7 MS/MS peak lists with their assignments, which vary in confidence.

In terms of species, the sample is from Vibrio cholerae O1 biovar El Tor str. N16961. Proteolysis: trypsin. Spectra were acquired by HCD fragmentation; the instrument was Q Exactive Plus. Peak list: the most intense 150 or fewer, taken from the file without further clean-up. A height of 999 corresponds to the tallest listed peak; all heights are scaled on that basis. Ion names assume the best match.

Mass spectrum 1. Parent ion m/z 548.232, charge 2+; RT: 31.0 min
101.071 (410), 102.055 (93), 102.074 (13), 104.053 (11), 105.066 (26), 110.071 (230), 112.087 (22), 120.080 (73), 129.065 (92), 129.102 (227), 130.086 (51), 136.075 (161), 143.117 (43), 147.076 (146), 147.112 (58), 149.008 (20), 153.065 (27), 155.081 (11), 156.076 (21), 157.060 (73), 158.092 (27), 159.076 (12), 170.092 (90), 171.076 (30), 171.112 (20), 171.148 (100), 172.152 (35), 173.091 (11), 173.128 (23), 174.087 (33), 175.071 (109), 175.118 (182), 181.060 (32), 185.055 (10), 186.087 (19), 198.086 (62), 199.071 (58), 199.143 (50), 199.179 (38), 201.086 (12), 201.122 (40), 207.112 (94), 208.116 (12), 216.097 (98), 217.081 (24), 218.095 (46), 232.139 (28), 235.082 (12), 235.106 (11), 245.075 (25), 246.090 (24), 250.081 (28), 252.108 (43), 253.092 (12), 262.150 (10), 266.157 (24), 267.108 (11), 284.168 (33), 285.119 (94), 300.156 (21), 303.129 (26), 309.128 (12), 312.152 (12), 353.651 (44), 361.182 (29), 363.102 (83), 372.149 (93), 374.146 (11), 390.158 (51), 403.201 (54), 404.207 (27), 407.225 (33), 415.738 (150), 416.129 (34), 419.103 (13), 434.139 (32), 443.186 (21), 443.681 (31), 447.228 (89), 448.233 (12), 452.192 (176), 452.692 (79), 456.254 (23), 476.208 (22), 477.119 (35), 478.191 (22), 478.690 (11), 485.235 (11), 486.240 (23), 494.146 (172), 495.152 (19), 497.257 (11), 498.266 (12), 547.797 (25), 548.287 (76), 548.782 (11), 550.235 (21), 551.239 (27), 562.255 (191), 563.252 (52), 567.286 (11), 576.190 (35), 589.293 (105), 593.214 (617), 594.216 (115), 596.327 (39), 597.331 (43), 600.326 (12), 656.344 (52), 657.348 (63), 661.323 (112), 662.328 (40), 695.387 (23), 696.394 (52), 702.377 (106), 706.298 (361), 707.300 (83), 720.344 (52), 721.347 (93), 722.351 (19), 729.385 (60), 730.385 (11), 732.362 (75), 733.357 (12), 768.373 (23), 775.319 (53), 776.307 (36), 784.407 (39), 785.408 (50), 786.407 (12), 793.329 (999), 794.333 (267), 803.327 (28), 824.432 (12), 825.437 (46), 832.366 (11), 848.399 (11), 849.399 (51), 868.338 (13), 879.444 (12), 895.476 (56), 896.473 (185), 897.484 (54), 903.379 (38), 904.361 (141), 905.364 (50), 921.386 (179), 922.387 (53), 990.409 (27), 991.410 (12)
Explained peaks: none made
Leading candidate: unknown

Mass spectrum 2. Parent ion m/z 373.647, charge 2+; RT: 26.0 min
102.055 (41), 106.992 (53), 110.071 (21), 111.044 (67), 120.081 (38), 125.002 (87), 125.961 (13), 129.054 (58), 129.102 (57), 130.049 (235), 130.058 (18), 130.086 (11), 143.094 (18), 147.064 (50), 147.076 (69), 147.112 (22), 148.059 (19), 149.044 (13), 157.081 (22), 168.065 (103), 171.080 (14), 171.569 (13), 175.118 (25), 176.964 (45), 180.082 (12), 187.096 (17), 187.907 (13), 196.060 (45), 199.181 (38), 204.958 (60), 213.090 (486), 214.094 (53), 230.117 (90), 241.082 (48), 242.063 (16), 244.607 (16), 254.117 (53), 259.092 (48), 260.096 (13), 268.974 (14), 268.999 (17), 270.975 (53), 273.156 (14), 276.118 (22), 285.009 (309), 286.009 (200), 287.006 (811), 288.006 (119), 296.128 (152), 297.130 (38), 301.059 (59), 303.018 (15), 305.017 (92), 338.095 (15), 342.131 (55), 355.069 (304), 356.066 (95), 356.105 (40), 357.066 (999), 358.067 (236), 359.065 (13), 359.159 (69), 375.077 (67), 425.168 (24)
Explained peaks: none made
Leading candidate: no reliable match

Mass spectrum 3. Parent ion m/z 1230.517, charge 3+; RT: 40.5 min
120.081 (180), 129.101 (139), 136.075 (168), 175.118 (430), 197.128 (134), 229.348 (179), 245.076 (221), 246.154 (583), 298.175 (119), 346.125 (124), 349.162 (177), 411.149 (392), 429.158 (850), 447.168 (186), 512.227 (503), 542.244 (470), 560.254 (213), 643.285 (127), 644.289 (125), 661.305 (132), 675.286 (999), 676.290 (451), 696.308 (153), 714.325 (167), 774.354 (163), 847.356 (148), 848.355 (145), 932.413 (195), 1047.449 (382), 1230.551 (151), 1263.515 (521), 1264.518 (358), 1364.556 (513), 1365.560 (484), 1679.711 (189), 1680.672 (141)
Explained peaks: none made
Leading candidate: no confident match

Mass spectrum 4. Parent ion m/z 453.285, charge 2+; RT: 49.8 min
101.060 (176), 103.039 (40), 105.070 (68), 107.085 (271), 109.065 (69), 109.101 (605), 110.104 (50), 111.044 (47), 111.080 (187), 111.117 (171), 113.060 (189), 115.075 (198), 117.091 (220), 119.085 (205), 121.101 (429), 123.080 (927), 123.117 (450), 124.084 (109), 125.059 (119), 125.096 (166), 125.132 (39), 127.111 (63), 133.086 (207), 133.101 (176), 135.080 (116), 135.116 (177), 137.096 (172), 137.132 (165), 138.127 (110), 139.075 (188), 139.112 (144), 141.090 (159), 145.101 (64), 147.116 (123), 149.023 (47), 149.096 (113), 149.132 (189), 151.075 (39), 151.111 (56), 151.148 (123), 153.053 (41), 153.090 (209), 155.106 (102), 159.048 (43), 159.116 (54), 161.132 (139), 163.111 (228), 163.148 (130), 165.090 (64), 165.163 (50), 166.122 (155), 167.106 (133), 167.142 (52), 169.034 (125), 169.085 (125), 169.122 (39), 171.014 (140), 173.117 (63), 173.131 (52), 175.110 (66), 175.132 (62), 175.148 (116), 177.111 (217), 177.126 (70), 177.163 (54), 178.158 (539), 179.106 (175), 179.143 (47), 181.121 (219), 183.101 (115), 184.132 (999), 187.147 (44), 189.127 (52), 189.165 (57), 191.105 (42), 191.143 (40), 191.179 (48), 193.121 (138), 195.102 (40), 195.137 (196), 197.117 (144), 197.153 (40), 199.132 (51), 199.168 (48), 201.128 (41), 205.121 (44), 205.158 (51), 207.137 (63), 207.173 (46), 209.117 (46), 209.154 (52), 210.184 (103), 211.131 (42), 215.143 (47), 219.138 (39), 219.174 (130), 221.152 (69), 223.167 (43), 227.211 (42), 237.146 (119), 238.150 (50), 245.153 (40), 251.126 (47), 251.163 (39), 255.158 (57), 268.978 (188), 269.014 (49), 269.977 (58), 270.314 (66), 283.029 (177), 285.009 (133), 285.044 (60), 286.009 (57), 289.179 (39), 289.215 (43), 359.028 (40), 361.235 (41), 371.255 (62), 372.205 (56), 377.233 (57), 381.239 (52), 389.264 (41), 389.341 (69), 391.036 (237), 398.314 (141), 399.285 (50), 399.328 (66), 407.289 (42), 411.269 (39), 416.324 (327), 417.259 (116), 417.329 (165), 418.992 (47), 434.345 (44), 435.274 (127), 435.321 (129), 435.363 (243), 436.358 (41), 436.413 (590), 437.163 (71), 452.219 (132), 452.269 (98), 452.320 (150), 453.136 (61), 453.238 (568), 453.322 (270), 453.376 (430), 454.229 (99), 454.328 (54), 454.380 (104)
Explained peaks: none made
Leading candidate: unidentified

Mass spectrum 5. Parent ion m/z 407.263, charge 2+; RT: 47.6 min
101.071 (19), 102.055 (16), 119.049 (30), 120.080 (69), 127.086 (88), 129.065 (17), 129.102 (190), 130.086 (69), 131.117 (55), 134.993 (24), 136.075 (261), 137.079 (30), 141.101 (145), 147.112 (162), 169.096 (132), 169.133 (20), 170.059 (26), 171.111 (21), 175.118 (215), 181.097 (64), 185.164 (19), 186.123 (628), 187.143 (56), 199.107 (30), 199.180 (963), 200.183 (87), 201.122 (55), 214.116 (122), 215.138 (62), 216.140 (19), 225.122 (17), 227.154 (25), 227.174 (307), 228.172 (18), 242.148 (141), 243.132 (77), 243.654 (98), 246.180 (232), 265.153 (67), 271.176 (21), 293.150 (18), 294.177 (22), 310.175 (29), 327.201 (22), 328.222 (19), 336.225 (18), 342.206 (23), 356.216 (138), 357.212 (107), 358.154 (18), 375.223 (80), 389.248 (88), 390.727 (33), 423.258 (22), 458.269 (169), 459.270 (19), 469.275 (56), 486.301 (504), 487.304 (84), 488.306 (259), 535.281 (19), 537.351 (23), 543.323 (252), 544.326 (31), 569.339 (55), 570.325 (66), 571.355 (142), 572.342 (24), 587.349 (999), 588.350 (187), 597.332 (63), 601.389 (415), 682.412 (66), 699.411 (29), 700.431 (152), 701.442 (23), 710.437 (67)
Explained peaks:
171.11,internal TP-CO
175.12,y1
181.10,internal TP-H2O
187.14,internal IT-CO
199.11,internal TP
199.18,a2
200.18,a2+i
215.14,internal IT
216.14,internal IT+i
227.17,b2
243.65,y4^2
271.18,y2-NH3
294.18,y5^2
328.22,b3
342.21,y6-NH3^2
389.25,y3
469.28,y4-NH3
486.30,y4
487.30,y4+i
569.34,y5-H2O
570.33,y5-NH3
587.35,y5
588.35,y5+i
700.43,y6
Leading candidate: LITPTIR 80%; else other 20%

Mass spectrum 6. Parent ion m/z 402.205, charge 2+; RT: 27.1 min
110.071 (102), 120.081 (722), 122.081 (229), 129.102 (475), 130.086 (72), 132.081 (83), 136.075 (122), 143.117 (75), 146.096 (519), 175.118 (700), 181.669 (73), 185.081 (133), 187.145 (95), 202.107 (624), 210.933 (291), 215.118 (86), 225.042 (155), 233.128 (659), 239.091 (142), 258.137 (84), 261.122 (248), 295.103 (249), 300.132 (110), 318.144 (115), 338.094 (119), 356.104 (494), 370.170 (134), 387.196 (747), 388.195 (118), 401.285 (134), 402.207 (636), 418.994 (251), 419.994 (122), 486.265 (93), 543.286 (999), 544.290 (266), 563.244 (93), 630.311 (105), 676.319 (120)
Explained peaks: none made
Leading candidate: unassigned

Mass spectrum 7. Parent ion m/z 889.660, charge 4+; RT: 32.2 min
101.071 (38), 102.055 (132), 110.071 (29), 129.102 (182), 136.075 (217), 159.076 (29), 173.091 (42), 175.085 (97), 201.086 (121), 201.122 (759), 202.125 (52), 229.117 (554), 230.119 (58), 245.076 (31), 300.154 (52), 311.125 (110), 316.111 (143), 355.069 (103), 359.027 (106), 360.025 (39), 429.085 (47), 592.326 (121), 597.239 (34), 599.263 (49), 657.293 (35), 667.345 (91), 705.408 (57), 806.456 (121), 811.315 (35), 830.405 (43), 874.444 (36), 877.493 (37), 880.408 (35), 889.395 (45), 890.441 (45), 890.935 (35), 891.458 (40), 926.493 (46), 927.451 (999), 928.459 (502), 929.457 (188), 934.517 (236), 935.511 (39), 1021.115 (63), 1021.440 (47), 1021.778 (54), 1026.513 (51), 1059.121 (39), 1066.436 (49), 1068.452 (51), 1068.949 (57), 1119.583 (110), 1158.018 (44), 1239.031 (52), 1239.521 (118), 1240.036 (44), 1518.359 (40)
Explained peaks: none made
Leading candidate: no reliable match